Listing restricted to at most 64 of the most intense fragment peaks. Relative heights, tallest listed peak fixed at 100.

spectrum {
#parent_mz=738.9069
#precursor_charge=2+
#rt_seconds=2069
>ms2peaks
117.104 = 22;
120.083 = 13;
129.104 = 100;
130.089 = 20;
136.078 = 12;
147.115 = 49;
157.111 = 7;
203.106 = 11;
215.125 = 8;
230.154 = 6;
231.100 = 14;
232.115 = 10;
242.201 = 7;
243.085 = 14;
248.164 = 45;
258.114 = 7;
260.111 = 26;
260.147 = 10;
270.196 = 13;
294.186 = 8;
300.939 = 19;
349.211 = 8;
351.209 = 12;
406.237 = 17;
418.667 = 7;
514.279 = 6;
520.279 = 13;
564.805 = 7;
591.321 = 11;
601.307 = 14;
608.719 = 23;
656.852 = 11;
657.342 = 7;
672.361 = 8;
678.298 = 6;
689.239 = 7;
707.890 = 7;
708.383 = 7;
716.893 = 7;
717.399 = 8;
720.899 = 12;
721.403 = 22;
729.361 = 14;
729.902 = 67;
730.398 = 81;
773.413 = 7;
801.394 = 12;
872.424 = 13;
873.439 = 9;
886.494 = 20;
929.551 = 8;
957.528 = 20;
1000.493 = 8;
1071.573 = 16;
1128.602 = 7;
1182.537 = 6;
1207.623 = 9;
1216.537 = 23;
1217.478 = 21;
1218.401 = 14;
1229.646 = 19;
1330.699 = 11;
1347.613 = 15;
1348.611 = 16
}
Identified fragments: 147.115 is y1 +K | 248.164 is y2 +T | 349.211 is y3 +T | 406.237 is y4 +G | 520.279 is y5 +N | 591.321 is y6 +A | 1207.623 is y12 | 270.196 is b2 +RI | 672.361 is b6 | 773.413 is b7 +T | 886.494 is b8 +I | 957.528 is b9 +A | 1071.573 is b10 +N | 1128.602 is b11 +G | 564.805 is b11(2+) | 1229.646 is b12 +T | 1330.699 is b13 +T | 129.104 is y1-H2O | 130.089 is y1-NH3 | 230.154 is y2-H2O | 656.852 is b13-H2O(2+) | 657.342 is b13-NH3(2+) | 242.201 is a2 | 729.902 is parent-H2O(2+) | 730.398 is parent-NH3(2+)
Putative peptide: RIPSSMTIANGTTK 0.99
Modified residues: none
Calculated mass: 1475.7766 Da
Precursor error: +15.3 ppm
Bonds covered: 9 of 13
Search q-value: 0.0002
Protein: asparagine synthase (glutamine-hydrolyzing) (asnB, A0A1D2LRT6)
Species: Brochothrix thermosphacta
Observed mass: 1475.799 Da

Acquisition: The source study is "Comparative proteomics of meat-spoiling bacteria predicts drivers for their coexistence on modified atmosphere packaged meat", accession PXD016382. Sample details: material: bacterial cells; medium: meat simulation medium; time: exponential growth phase. Digestion was done with trypsin. MS2 spectra: HCD, acquired on Q Exactive HF-X.